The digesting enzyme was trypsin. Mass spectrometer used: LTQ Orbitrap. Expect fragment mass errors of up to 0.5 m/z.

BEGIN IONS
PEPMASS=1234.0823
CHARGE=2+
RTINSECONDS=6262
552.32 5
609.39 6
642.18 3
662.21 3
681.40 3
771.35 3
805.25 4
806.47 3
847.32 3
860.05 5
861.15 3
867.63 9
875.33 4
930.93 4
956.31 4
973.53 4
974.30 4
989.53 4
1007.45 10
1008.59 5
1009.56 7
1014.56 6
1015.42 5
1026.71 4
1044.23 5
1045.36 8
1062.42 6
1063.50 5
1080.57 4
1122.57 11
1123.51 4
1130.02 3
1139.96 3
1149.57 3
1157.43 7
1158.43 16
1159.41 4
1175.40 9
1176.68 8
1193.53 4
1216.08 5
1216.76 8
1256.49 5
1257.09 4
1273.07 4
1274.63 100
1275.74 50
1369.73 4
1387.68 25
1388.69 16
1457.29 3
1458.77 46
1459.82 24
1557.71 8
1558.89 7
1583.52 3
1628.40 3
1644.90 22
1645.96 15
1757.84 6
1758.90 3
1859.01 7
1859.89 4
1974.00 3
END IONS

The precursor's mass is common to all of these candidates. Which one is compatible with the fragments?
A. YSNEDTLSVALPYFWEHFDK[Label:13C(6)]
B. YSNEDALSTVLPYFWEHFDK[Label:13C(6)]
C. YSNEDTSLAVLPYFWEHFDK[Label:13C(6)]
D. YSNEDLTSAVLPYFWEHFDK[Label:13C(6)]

Result: A, YSNEDTLSVALPYFWEHFDK[Label:13C(6)]. b and y ions that find a matching peak: 18 for A, 13 for B, 15 for C and 15 for D.

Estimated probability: 99%
Ion assignments: y4 = 552.32 | y5 = 681.40 | y6 = 867.63 | y7 = 1014.56 | y9 = 1274.63 | y10 = 1387.68 | y11 = 1458.77 | y12 = 1557.71 | y13 = 1644.90 | y14 = 1757.84 | y15 = 1859.01 | y16 = 1974.00 | b5 = 609.39 | b9 = 1009.56 | b10 = 1080.57 | b11 = 1193.53 | b19^2+ = 1158.43 | y10-H2O = 1369.73 | b7-H2O = 805.25 | b10-H2O = 1062.42 | b11-H2O = 1175.40 | b11-NH3 = 1176.68 | y9 isotope = 1275.74 | y10 isotope = 1388.69 | y11 isotope = 1459.82 | y12 isotope = 1558.89 | y13 isotope = 1645.96 | y15 isotope = 1859.89